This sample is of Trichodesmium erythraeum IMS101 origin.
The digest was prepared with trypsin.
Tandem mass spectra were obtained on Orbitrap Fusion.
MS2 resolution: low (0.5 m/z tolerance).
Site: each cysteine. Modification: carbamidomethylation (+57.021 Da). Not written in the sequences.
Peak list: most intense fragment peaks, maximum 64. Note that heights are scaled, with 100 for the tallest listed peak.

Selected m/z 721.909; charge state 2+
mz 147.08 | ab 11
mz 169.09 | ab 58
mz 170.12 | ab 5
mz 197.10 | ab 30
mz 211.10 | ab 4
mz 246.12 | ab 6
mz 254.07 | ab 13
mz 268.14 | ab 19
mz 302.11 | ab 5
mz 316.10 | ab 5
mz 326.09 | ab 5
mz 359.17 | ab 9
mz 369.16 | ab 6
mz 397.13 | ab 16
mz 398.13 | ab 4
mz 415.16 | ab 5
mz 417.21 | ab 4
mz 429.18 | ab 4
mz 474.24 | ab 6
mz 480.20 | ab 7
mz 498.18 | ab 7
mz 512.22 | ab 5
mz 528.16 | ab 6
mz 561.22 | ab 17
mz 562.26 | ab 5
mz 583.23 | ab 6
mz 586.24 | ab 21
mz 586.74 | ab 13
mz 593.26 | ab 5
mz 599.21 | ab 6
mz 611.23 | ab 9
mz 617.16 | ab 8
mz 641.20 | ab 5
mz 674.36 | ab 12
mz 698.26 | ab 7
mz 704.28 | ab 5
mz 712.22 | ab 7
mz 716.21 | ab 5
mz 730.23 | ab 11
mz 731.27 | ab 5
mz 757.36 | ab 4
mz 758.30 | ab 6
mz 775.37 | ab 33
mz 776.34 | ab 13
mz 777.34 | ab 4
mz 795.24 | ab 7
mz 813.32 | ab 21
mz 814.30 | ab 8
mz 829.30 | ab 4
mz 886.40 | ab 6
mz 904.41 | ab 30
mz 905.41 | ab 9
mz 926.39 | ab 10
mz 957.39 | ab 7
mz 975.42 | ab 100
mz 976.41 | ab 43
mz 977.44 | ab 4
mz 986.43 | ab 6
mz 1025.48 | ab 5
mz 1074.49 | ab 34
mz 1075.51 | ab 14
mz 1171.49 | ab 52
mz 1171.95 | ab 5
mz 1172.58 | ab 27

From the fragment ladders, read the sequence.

Since the precursor at m/z 721.909 has charge 2+, its neutral mass is 1441.803 Da.

y fragments, read from the C-terminus, starting with one water and one proton (19.018):
y1 147.08: +128.06 = K/Q
y2 246.12: +99.04 = V
y3 359.17: +113.05 = L/I
y4 474.24: +115.07 = D
y5 561.22: +86.98 = S
y6 674.36: +113.14 = L/I
y7 775.37: +101.01 = T
y8 904.41: +129.04 = E
y9 975.42: +71.01 = A
y10 1074.49: +99.07 = V
y11 1171.49: +97.00 = P
Step from the last y ion to MH+: 271.32 = a mass that would fit D + R

That gives <gap 271.32>PVAETLSDLV(K/Q); these steps do not settle the rest. L = Leu or Ile.

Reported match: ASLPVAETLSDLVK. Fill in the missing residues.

ASL weighs 271.153, for the gap of 271.32.
Total: 1441.803 Da calculated, 1441.803 Da from the precursor.

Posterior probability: 99%
Fragment matches: y1 at 147.08; y2 at 246.12; b3-H2O at 254.07; y3 at 359.17; b4 at 369.16; y4 at 474.24; y5 at 561.22; y5 isotope at 562.26; y11++ at 586.24; y6 at 674.36; y7-H2O at 757.36; y7-NH3 at 758.30; y7 at 775.37; y7 isotope at 776.34; y8-H2O at 886.40; y8 at 904.41; y8 isotope at 905.41; y9-H2O at 957.39; y9 at 975.42; y9 isotope at 976.41; y10 at 1074.49; y10 isotope at 1075.51; y11 at 1171.49